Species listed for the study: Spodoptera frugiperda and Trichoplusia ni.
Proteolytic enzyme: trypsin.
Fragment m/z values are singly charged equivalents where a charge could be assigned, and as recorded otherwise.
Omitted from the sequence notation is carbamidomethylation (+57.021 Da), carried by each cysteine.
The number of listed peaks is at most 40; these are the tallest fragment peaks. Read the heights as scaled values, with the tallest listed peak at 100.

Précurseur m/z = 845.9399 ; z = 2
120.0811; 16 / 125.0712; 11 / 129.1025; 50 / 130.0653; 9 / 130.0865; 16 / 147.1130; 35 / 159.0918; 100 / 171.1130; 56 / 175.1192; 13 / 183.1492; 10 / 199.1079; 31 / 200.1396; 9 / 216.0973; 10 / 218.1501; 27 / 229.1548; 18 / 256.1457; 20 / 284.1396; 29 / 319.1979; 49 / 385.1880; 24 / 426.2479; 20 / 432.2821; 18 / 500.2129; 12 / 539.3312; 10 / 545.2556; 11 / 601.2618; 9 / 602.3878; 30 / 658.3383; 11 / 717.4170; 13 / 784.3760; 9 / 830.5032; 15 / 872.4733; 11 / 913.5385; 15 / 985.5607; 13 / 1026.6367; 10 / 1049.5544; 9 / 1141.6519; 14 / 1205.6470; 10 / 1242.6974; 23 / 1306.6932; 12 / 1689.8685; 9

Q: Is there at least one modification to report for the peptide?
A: Yes, it bears oxidation on M7.

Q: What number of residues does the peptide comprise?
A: The peptide is 15 residues long.

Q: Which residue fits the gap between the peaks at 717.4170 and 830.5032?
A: The interval measures 113.0862 and matches leucine or isoleucine (L/I), residue mass 113.0841.

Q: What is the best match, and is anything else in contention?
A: TPWTDLM[Oxidation]LDGLITAK (99%)

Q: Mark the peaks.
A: 147.1130 = y1 | 218.1501 = y2 | 319.1979 = y3 | 432.2821 = y4 | 602.3878 = y6 | 717.4170 = y7 | 830.5032 = y8 | 1205.6470 = y11 | 1306.6932 = y12 | 199.1079 = b2 | 385.1880 = b3 | 601.2618 = b5 | 129.1025 = y1-H2O | 130.0865 = y1-NH3 | 200.1396 = y2-H2O | 913.5385 = y9-CH4SO | 1141.6519 = y11-CH4SO | 1242.6974 = y12-CH4SO | 171.1130 = a2 | 256.1457 = int. PW-CO | 284.1396 = int. PW | 500.2129 = int. PWTD | 159.0918 = immonium W

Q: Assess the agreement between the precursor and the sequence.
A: Theory gives m/z 845.9397; the error is then +0.3 ppm.

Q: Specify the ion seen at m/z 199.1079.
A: Identity of m/z 199.1079: b2 - the first 2 residues (TP), charge 1+.

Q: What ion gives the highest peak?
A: The annotation at m/z 159.0918 is immonium W, which stands for the immonium ion of tryptophan.

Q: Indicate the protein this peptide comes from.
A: Glycylpeptide N-tetradecanoyltransferase (LOC118279516, A0A2H1WVX7, Spodoptera frugiperda), residues 404 to 418.